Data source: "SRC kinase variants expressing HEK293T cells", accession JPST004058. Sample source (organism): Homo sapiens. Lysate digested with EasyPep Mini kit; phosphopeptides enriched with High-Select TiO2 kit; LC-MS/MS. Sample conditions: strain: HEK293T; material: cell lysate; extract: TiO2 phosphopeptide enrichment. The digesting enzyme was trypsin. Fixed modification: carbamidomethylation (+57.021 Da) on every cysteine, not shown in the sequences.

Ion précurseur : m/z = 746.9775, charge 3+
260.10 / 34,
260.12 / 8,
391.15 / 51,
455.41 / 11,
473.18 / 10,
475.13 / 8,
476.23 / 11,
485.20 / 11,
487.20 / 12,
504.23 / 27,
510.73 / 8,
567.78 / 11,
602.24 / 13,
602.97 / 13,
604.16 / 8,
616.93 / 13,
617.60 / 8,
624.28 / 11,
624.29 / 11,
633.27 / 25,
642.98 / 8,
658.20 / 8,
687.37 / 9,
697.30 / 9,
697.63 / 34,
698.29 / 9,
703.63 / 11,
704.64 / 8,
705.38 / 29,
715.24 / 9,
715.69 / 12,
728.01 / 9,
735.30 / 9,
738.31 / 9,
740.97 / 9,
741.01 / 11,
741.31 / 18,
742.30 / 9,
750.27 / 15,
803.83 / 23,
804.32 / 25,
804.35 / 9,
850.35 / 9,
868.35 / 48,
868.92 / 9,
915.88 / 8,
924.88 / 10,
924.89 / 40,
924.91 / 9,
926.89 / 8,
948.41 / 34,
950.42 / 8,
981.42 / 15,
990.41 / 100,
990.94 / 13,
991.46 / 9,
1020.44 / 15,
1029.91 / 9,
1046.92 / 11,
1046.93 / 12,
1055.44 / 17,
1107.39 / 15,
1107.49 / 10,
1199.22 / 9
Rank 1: MQMLEDEDDLAY(ph)AETEKK (99%)
Mods: phosphorylation on Y12
Molecular formula: C90H144N21O39PS2
Theoretical neutral mass: 2237.9109 Da
Precursor error: -0.1 ppm
Share of listed intensity explained: 54%
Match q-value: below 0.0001
Organism: Homo sapiens
Neutral mass: 2237.911 Da
Order not fixed by the main ion series: M1-Q2, D6-D8, L10-A11, A13-K17
Matched peaks: y16++ (990.41) | b3 (391.15) | y14++ (868.35) | y15++ (924.89) | b2 (260.10) | y7 (948.41) | y6 (705.38) | b4 (504.23) | b5 (633.27) | y13++ (803.83) | precursor-NH3+++ (741.31) | b9 (1107.39) | y16-H2O++ (981.42) | y15+++ (616.93) | b4-NH3 (487.20) | y10++ (624.28) | b17++ (1046.92) | int(EDDL) (473.18) | precursor-H2O+++ (740.97) | y6-H2O (687.37) | int(DEDD) (475.13) | y15-H2O++ (915.88)